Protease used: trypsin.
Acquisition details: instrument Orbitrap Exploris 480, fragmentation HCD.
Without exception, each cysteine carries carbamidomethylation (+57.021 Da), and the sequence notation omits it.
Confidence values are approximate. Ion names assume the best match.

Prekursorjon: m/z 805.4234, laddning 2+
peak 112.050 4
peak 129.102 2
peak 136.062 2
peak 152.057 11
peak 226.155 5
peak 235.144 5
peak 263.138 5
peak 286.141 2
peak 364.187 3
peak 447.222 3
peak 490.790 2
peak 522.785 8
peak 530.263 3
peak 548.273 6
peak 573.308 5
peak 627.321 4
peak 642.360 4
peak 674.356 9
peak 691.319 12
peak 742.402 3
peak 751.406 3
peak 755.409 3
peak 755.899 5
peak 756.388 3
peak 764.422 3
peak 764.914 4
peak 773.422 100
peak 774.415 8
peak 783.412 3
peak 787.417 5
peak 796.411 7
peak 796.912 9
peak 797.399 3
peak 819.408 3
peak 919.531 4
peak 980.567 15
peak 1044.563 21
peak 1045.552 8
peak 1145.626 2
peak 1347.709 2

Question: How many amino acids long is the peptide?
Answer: A total of 14 residues.

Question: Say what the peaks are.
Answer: y6 691.32 | y7 +K 819.41 | y9 +PK 1044.56 | y9++ 522.79 | y10 +T 1145.63 | y10++ 573.31 | y12 +TT 1347.71 | y12++ 674.36 | b2 +VY 263.14 | b3 +T 364.19 | b8 919.53 | y6-CH4SO 627.32 | y9-CH4SO 980.57 | y12-CH4SO++ 642.36 | b4-H2O 447.22 | b5-H2O 548.27 | b7-H2O 773.42 | a2 235.14 | parent-H2O++ 796.41 | parent-NH3++ 796.91 | int PK 226.16

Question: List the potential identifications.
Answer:
1) VYTTTPKKPNSAM[Oxidation]R | secure

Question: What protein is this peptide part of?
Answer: Small ribosomal subunit protein uS12 (rpsL, Q8A472, Bacteroides thetaiotaomicron), residues 37 to 50 (other genes whose proteins hold it: 3).

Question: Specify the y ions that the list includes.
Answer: y6, y7, y9, y10 and y12.

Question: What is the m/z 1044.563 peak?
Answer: The peak at m/z 1044.563 belongs to y9, i.e. the last 9 residues (PKKPNSAMR), charge 1+.